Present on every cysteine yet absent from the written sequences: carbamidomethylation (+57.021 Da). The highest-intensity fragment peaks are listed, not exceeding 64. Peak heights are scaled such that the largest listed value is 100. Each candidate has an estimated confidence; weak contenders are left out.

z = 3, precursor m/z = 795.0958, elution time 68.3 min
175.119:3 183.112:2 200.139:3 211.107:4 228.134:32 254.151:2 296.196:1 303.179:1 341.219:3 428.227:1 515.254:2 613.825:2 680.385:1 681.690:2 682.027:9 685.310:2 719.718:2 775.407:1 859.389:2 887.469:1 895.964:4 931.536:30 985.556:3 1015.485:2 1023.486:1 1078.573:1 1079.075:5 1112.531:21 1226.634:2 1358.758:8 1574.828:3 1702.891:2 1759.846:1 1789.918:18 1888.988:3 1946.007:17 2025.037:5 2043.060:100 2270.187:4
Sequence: INLPGVSQTDGRVDPNYVGILR
Confidence: 0.99
Monoisotopic mass: 2382.2656 Da
Precursor mass error: +0.0 ppm
Backbone bonds with an ion: 12 of 21
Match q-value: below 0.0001
Protein match: UBC core domain-containing protein (SMACR_03355, A0A8S8ZEU0)
Taxon: Sordaria macrospora
Neutral mass: 2382.266 Da
Identified fragments: y1 = 175.119, a2 = 200.139, b2-NH3 = 211.107, b2 = 228.134, internal-PGV = 254.151, b3 = 341.219, internal-DGRV = 428.227, y19+++ = 681.690, b15++ = 775.407, y8 = 931.536, y20++ = 1078.573, y12 = 1358.758, y14 = 1574.828, y15 = 1702.891, y16 = 1789.918, y17 = 1888.988, y18 = 1946.007, y19-H2O = 2025.037, y19 = 2043.060, y21 = 2270.187

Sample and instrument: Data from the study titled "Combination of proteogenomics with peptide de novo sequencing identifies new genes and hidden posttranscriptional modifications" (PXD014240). Biological source: Sordaria macrospora. The enzyme used for digestion was trypsin.